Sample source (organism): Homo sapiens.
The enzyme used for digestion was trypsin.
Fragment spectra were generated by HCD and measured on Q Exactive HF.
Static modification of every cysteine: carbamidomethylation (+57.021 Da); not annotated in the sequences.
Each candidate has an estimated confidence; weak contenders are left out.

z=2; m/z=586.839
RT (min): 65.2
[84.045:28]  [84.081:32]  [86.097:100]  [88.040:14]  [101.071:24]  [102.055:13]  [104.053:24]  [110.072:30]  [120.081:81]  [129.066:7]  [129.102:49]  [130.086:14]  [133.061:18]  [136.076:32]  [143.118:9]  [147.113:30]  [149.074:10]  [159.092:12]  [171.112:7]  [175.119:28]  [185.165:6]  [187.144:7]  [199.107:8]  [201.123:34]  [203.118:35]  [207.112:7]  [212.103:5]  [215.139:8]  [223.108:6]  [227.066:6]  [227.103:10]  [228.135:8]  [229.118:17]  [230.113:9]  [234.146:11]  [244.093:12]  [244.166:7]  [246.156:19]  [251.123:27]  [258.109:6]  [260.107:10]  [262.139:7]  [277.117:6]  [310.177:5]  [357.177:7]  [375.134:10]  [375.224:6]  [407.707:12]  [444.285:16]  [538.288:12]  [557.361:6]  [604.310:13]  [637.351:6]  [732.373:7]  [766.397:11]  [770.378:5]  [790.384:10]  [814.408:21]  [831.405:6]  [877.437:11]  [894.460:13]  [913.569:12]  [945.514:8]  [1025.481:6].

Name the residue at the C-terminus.
The residue is lysine (K).

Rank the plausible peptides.
MQDIKLPLSK [99%]

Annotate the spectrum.
84.045: imm Q-NH3, 84.081: imm K-NH3, 86.097: imm L/I, 88.040: imm D, 101.071: imm Q, 104.053: imm M, 129.102: y1-H2O, 130.086: y1-NH3, 147.113: y1, 234.146: y2, 260.107: b2, 357.177: QDI internal, 375.134: b3, 444.285: y4, 557.361: y5, 913.569: y8

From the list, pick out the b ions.
b2 and b3.

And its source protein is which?
Structural maintenance of chromosomes protein 1A (SMC1A, Q14683), residues 935 to 944.

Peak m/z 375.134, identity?
m/z 375.134, ion b3, the first 3 residues (MQD), charge 1+.